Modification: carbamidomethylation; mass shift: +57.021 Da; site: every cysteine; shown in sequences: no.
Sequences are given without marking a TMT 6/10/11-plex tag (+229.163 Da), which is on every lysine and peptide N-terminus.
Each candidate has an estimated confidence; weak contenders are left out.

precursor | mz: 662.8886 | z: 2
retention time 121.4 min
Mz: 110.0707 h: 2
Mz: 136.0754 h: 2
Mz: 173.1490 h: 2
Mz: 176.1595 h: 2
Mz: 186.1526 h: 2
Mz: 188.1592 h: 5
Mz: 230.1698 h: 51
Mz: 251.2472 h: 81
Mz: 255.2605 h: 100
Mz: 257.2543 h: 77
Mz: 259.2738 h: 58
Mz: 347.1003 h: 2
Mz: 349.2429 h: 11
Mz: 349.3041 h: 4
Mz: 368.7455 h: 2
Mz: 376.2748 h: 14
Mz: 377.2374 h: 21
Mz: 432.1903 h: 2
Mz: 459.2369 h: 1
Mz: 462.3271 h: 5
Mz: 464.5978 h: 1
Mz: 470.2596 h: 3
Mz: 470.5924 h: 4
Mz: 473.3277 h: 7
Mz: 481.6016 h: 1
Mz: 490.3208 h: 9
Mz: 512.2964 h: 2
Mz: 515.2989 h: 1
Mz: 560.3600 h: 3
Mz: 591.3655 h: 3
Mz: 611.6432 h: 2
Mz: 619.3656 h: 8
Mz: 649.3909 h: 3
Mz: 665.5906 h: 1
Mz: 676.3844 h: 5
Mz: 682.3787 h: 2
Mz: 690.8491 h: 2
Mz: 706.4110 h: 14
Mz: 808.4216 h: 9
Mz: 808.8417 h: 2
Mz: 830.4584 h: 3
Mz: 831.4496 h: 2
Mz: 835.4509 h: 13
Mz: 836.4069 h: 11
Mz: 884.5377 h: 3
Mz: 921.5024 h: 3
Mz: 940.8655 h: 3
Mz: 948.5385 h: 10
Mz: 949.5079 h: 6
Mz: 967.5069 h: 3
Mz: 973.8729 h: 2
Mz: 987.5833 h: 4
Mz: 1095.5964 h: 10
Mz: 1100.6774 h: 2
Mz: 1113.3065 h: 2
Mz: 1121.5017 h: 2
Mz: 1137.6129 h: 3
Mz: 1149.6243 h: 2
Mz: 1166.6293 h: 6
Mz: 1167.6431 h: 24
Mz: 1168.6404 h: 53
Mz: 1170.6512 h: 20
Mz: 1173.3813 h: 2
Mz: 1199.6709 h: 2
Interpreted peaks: 376.2748 = y1, 649.3909 = y3, 706.4110 = y4, 835.4509 = y5, 948.5385 = y6, 377.2374 = b1, 490.3208 = b2, 619.3656 = b3, 676.3844 = b4, 836.4069 = b5, 949.5079 = b6, 349.2429 = a1, 462.3271 = a2, 591.3655 = a3, 808.4216 = a5, 921.5024 = a6, 230.1698 = intact tag
Top candidate: FIEGCLK
Certainty: very strong, 99%
Competing matches: none close
Precursor mass error: +0.0 ppm
Explained intensity: 27%
Bonds covered: 6 of 6
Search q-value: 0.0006
Protein: ubiquitinyl hydrolase 1 (MGAL_10B076172, A0A8B6BPP0)
Order not fixed by the main ion series: none
Apparently also in the isolation window: DGIKDLPNISPK (3+, m/z 662.07): 473.3277 = y2, 515.2989 = b3, 560.3600 = y3, 884.5377 = y6, 987.5833 = b5

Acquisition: organism=Mytilus galloprovincialis. Sample details: run type: fraction series; material: gills; mixed conditions: control, solvent control (acetone) and TDCPP 10 µg/L at 7 and 28 days; extract: high pH reversed-phase peptide fraction; fraction: fraction 6. The digestion used trypsin. Spectra were acquired on LTQ Orbitrap Elite.